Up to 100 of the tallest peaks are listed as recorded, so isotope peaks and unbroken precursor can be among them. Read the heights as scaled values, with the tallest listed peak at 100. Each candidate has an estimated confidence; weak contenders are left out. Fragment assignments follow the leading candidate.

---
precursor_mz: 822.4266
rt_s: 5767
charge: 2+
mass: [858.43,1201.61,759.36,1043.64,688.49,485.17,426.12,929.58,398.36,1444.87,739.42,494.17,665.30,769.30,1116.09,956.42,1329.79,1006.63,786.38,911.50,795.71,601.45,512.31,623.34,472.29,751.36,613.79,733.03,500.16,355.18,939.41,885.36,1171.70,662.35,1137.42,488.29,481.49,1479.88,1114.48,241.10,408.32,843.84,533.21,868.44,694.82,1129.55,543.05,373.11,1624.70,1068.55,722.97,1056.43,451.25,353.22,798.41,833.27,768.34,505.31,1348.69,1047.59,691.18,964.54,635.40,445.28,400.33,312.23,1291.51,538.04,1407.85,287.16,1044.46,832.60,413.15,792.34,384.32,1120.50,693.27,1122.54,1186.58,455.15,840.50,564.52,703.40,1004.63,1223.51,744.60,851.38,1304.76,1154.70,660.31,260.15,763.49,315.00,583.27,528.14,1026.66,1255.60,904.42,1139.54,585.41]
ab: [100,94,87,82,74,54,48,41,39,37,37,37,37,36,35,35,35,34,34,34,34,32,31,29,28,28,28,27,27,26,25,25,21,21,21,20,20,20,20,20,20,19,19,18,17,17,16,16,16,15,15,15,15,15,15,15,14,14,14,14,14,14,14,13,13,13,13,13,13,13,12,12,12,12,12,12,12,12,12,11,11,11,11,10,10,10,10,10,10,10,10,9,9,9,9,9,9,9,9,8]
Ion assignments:
y2 +IK 260.15
y4 +NN 488.29
y6 +SL 688.49
y7 +A 759.36
y8 +V 858.43
y9 +A 929.58
y10 +N 1043.64
y11 +A 1114.48
y12 +S 1201.61
y14 +GA 1329.79
y14(2+) 665.30
y15 +D 1444.87
y15(2+) 722.97
b3 +QAD 315.00
b9 786.38
b10 +V 885.36
b11 +A 956.42
y8-H2O 840.50
b4-NH3 355.18
b5-NH3 426.12
b6-H2O 512.31
b7-H2O 583.27
b9-H2O 768.34
b10-NH3 868.44
b11-NH3 939.41
b13-NH3 1139.54
b16-H2O 1479.88
a3 287.16
y5 or b7 601.45
y10+i 1044.46
Best match: QADGASANAVASLNNIK
Confidence in the match: 0.99
Mods: none
Formula: C67H114N22O26
Precursor mass error: +6.8 ppm
Bond coverage: 11 of 16
Measured neutral mass: 1642.839 Da
Residues whose order the peaks leave open: Q1-A2, G4-A5, S12-L13, I16-K17

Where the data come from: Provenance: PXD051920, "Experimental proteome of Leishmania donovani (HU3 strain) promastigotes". Species sampled: Leishmania donovani. Sample details: strain: HU3; material: promastigote cells; time: mid-logarithmic growth phase; medium: RPMI with 10% fetal bovine serum and hemin. Proteolysis: trypsin. Acquisition instrument: LTQ Orbitrap Velos. Expect fragment mass errors of up to 0.5 m/z.